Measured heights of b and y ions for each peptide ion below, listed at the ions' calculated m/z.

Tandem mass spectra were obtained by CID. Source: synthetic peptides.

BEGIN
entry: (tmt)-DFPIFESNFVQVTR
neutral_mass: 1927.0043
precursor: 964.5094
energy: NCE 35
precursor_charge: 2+
mass, intensity, Ion
345.197, 48, b(1)
375.235, 3, y(3)
492.266, 41, b(2)
503.294, 5, y(4)
589.318, 15, b(3)
602.362, 5, y(5)
702.402, 35, b(4)
718.880, 1, y(12)^2
749.430, 7, y(6)
792.414, 3, y(13)^2
849.471, 22, b(5)
863.473, 8, y(7)
950.505, 34, y(8)
978.513, 20, b(6)
1065.545, 6, b(7)
1079.548, 26, y(9)
1179.588, 11, b(8)
1226.616, 42, y(10)
1326.657, 11, b(9)
1339.700, 11, y(11)
1425.725, 10, b(10)
1436.753, 100, y(12)
1553.784, 6, b(11)
1583.822, 37, y(13)
1652.852, 3, b(12)
1753.900, 4, b(13)
END

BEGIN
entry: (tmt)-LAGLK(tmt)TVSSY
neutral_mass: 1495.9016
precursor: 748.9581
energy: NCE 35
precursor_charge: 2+
mass, intensity, Ion
269.113, 1, y(2)
343.254, 30, b(1)
356.145, 1, y(3)
414.291, 22, b(2)
455.214, 1, y(4)
457.263, 8, y(6)^2
471.313, 51, b(3)
513.805, 1, y(7)^2
521.855, 76, b(6)^2
556.261, 13, y(5)
571.389, 100, b(7)^2
577.835, 8, y(9)^2
584.397, 21, b(4)
614.905, 92, b(8)^2
658.421, 70, b(9)^2
913.519, 27, y(6)
941.655, 8, b(5)
1026.603, 8, y(7)
1042.703, 4, b(6)
1083.625, 44, y(8)
1141.771, 4, b(7)
1154.662, 62, y(9)
1228.803, 1, b(8)
END

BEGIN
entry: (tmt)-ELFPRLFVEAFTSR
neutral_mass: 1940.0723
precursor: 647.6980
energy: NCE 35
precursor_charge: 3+
mass, intensity, Ion
262.151, 3, y(2)
355.677, 2, y(6)^2
359.213, 19, b(1)
363.199, 5, y(3)
436.763, 49, b(5)^2
472.297, 27, b(2)
493.305, 8, b(6)^2
510.267, 12, y(4)
535.287, 2, y(9)^2
566.839, 10, b(7)^2
581.304, 63, y(5)
613.338, 4, y(10)^2
616.374, 18, b(8)^2
619.365, 64, b(3)
661.864, 17, y(11)^2
680.895, 100, b(9)^2
710.347, 52, y(6)
716.418, 75, b(4)
735.399, 21, y(12)^2
789.948, 77, b(11)^2
791.941, 78, y(13)^2
809.415, 35, y(7)
840.472, 40, b(12)^2
872.519, 3, b(5)
883.988, 38, b(13)^2
956.484, 26, y(8)
1069.568, 27, y(9)
1132.672, 1, b(7)
1231.740, 1, b(8)
1431.820, 2, b(10)
END

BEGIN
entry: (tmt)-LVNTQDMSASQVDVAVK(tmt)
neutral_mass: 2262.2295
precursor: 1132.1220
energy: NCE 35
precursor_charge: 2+
mass, intensity, Ion
376.276, 56, y(1)
442.323, 11, b(2)
475.344, 11, y(2)
546.381, 33, y(3)
556.366, 11, b(3)
645.450, 44, y(4)
760.477, 100, y(5)
785.472, 22, b(5)
859.545, 11, y(6)
900.499, 89, b(6)
1031.539, 33, b(7)
1074.636, 44, y(8)
1118.571, 22, b(8)
1145.673, 11, y(9)
1189.608, 33, b(9)
1232.705, 22, y(10)
1363.745, 56, y(11)
1404.699, 11, b(11)
1478.772, 11, y(12)
1503.767, 56, b(12)
1618.794, 44, b(13)
1717.863, 22, b(14)
1788.900, 22, b(15)
1821.921, 11, y(15)
1887.968, 22, b(16)
END

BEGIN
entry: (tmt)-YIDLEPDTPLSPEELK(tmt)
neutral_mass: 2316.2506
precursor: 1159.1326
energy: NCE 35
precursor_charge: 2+
mass, intensity, Ion
376.276, 12, y(1)
393.234, 10, b(1)
489.360, 12, y(2)
506.318, 10, b(2)
571.337, 1, y(8)^2
618.402, 9, y(3)
621.345, 82, b(3)
621.861, 26, y(9)^2
734.429, 28, b(4)
747.445, 3, y(4)
792.422, 2, y(12)^2
844.498, 33, y(5)
863.471, 100, b(5)
931.530, 24, y(6)
960.524, 2, b(6)
1044.614, 9, y(7)
1075.551, 63, b(7)
1141.667, 52, y(8)
1176.599, 8, b(8)
1242.714, 64, y(9)
1273.651, 13, b(9)
1357.741, 2, y(10)
1386.735, 8, b(10)
1454.794, 93, y(11)
1473.767, 9, b(11)
1583.837, 11, y(12)
1696.921, 23, y(13)
1699.863, 2, b(13)
1811.948, 5, y(14)
1828.905, 4, b(14)
1925.032, 5, y(15)
1941.990, 5, b(15)
END

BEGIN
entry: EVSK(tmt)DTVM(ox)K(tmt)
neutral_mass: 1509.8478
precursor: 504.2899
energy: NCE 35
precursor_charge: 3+
mass, intensity, Ion
229.118, 4, b(2)
262.159, 14, y(2)^2
311.693, 18, y(3)^2
337.208, 1, b(4)^2
362.217, 8, y(4)^2
376.276, 51, y(1)
394.721, 3, b(5)^2
419.731, 6, y(5)^2
445.245, 20, b(6)^2
494.779, 80, b(7)^2
523.311, 100, y(2)
568.297, 6, b(8)^2
598.360, 4, y(6)^2
622.380, 17, y(3)
641.876, 18, y(7)^2
673.408, 4, b(4)
723.427, 3, y(4)
788.435, 4, b(5)
838.454, 1, y(5)
889.483, 4, b(6)
END

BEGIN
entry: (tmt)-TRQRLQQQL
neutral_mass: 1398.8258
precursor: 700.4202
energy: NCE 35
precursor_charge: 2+
mass, intensity, Ion
331.218, 2, b(1)
386.243, 2, b(4)^2
388.219, 1, y(3)
442.785, 3, b(5)^2
487.319, 6, b(2)
506.814, 8, b(6)^2
516.278, 3, y(4)
535.315, 4, y(8)^2
570.844, 15, b(7)^2
615.378, 5, b(3)
629.362, 4, y(5)
634.873, 100, b(8)^2
771.479, 7, b(4)
785.463, 5, y(6)
884.563, 3, b(5)
913.521, 12, y(7)
END

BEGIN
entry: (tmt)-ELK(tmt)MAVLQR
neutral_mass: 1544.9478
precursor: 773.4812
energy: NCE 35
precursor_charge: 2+
mass, intensity, Ion
303.178, 3, y(2)
359.213, 21, b(1)
416.262, 17, y(3)
472.297, 9, b(2)
480.801, 14, b(4)^2
515.330, 11, y(4)
516.320, 46, b(5)^2
537.836, 7, y(7)^2
565.854, 60, b(6)^2
586.367, 16, y(5)
594.378, 49, y(8)^2
622.396, 40, b(7)^2
686.425, 100, b(8)^2
717.408, 27, y(6)
829.555, 22, b(3)
960.595, 15, b(4)
1031.632, 26, b(5)
1074.666, 20, y(7)
1130.701, 29, b(6)
1187.750, 34, y(8)
1243.785, 24, b(7)
1371.843, 37, b(8)
END